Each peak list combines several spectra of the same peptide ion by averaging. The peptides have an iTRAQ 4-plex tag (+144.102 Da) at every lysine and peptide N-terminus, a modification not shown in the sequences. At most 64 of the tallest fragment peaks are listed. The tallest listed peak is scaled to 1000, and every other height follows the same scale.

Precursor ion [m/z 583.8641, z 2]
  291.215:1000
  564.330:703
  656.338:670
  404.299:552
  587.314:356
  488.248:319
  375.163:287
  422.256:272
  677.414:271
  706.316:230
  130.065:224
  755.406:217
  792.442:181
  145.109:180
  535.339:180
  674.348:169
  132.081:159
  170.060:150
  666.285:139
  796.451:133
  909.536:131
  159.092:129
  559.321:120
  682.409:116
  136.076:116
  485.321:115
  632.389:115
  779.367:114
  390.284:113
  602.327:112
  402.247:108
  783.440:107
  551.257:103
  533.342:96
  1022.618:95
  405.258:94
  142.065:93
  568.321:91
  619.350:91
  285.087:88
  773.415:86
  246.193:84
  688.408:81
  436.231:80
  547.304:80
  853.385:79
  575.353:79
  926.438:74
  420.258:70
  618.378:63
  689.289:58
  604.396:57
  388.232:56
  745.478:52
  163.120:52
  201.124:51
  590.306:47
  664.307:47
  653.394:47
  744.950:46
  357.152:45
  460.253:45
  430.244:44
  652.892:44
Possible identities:
  LLNFLMK - 99%
Modifications: only the fixed ones
Elemental formula: C50[13C]6H95N11[15N]2O11S
Explained intensity: 24%
Bond coverage: 6 of 6
Assigned peaks: 291.215 y1; 422.256 y2; 535.339 y3; 682.409 y4; 796.451 y5; 909.536 y6; 485.321 b3; 632.389 b4; 745.478 b5; 604.396 a4; 575.353 p-NH3++; 145.109 cleaved tag

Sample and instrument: Sample origin: Plasmodium falciparum. Ions fragmented via HCD.